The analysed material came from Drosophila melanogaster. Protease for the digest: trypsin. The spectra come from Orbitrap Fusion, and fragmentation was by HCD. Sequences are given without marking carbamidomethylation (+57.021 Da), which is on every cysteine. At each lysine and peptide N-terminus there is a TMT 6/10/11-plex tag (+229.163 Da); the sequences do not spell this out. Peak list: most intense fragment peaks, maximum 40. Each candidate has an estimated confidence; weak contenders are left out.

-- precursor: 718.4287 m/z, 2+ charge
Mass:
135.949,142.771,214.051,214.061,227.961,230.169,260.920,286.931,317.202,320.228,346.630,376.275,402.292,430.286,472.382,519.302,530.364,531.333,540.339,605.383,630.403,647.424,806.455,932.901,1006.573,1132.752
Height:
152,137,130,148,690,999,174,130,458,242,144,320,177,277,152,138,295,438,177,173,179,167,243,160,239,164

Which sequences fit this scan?
1. SITVNSTQK | 99%

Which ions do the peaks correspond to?
376.28 = y1, 605.38 = y3, 806.46 = y5, 1006.57 = y7, 317.20 = b1, 430.29 = b2, 531.33 = b3, 630.40 = b4, 402.29 = a2, 230.17 = intact tag